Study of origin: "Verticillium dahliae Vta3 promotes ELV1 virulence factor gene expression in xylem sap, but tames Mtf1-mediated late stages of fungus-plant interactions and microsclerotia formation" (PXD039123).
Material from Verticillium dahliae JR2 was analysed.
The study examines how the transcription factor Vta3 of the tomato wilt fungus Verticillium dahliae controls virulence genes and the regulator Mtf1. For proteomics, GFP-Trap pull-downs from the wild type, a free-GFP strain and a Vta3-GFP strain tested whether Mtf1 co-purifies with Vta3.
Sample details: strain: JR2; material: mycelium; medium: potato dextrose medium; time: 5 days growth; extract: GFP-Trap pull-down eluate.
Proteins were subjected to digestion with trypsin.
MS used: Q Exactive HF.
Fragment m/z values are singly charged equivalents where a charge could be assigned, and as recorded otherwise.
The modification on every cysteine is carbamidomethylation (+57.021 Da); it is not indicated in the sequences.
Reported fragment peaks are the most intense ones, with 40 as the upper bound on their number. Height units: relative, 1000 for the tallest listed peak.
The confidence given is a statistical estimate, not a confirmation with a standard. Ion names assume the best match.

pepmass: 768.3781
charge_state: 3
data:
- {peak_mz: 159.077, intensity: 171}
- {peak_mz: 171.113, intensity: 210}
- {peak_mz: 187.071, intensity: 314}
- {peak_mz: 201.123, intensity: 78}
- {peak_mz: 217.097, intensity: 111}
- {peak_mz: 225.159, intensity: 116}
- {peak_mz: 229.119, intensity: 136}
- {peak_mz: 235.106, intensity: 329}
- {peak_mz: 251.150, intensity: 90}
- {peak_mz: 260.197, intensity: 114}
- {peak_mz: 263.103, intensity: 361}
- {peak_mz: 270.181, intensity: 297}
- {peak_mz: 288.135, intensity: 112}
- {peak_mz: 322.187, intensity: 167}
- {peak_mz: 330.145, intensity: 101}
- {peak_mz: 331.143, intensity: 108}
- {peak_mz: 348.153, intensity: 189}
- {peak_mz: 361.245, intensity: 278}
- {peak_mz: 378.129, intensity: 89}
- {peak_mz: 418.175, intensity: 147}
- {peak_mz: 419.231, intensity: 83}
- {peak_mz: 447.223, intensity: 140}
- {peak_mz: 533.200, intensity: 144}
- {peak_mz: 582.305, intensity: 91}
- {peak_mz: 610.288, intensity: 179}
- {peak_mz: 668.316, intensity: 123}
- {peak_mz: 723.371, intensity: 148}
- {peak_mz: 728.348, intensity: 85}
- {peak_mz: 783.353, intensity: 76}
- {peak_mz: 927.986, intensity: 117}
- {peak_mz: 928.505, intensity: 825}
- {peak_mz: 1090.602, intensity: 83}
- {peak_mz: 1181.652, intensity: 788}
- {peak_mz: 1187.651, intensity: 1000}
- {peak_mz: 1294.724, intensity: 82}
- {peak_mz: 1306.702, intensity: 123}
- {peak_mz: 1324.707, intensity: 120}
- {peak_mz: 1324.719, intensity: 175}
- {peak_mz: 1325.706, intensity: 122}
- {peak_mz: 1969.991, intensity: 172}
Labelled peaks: 260.20 [y2 +LK]; 361.25 [y3 +T]; 1090.60 [y10]; 1187.65 [y11 +P]; 1324.71 [y12 +H]; 927.99 [y17++]; 1969.99 [y18 +D]; 187.07 [b2 +AD]; 1306.70 [y12-H2O]; 159.08 [a2]; 322.19 [int. AIH]; 331.14 [int. CVA]; 378.13 [int. DFD]; 418.18 [int. SCVA]; 1325.71 [y12 isotope]
Peptide call: ADFDSCVAIHPTSAEELVTLK
Assignment confidence: 90%
Mods: only the fixed ones | Molecular formula: C100H159N25O35S | Calculated mass: 2302.1151 Da | Bonds covered: 8 of 20 | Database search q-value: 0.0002 | Stretches of unproven order: A1-D2, S5-I9, T12-V18, L20-K21